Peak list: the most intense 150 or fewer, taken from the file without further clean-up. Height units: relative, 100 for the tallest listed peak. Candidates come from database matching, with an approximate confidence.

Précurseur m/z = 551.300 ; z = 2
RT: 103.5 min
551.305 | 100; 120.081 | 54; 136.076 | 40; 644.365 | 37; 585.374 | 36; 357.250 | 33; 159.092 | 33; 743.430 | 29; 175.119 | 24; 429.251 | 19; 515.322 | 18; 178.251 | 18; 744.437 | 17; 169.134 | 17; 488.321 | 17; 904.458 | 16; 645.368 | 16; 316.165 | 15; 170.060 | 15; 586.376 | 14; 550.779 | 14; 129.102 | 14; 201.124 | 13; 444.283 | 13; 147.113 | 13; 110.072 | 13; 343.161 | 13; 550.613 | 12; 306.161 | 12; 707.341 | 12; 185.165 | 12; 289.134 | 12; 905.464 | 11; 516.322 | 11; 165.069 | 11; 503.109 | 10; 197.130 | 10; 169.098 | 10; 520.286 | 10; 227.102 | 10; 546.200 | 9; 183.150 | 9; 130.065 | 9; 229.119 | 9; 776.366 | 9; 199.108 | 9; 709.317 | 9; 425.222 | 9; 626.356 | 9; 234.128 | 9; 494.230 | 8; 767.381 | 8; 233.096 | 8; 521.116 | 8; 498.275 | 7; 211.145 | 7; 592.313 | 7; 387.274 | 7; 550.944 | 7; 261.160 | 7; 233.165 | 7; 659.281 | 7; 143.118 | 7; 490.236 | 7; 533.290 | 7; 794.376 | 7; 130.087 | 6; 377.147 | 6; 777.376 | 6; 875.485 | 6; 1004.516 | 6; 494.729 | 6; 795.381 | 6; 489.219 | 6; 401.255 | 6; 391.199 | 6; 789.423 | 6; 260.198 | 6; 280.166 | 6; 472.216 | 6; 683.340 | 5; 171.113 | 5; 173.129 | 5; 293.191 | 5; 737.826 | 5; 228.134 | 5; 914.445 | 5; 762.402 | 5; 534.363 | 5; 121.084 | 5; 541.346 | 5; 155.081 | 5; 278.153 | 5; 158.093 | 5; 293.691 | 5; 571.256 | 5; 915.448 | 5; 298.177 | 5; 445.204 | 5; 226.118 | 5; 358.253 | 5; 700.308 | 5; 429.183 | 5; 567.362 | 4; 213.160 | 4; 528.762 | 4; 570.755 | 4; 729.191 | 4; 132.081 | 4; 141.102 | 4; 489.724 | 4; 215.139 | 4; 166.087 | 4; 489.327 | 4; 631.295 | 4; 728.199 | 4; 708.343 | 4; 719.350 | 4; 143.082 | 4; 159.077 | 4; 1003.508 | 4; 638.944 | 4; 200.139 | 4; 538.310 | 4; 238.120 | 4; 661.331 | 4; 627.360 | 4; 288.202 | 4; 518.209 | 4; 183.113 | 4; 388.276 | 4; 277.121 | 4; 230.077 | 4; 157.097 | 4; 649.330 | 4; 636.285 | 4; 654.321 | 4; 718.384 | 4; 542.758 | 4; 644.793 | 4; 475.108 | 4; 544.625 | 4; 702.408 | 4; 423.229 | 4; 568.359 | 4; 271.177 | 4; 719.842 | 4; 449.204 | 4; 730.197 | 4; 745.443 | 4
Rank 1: PEIIEPFEK
ID confidence: 0.70
Measured neutral mass: 1100.585 Da
Interpreted peaks: {"120.081": "Imm-F", "121.084": "Imm-F iso1", "129.102": "y1-H2O", "130.087": "y1-NH3", "147.113": "y1", "199.108": "a2", "227.102": "b2", "762.402": "y6", "875.485": "y7"}

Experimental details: Taxon: Moorella thermoacetica ATCC 39073. Conditions of this sample: strain: ATCC 39073. Digestion protease: trypsin. The peptide ions were fragmented by HCD; the mass spectrometer was Orbitrap Fusion Lumos.